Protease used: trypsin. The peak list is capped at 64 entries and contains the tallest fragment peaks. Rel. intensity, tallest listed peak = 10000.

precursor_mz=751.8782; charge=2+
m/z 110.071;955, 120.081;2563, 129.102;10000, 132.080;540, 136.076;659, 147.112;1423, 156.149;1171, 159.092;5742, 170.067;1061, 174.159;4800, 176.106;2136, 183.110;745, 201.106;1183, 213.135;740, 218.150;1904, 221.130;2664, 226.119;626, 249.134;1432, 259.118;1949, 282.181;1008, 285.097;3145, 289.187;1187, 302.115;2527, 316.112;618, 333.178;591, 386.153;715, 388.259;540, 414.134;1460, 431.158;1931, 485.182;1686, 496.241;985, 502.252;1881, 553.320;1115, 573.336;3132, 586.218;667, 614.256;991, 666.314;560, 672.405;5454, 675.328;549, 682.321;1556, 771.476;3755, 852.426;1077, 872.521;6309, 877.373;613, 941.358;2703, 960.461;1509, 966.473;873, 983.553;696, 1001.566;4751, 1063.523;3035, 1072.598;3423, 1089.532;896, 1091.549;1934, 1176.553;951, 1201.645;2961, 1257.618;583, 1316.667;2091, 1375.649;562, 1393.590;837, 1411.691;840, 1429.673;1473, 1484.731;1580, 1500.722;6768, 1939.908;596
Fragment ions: 147.112 (y1) | 218.150 (y2) | 289.187 (y3) | 388.259 (y4) | 573.336 (y6) | 672.405 (y7) | 771.476 (y8) | 872.521 (y9) | 1001.566 (y10) | 1072.598 (y11) | 1201.645 (y12) | 1316.667 (y13) | 302.115 (b2) | 431.158 (b3) | 129.102 (y1-H2O) | 983.553 (y10-H2O) | 316.112 (internal DEA) | 159.092 (imm W)
First choice: WDEAETVVANVAAK
Confidence in the match: firm
Modified residues: none
Elemental formula: C66H103N17O23
Error: +0.4 ppm
Matched intensity: 47%
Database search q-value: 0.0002
Observed mass: 1501.742 Da
Order not fixed by the main ion series: A9-N10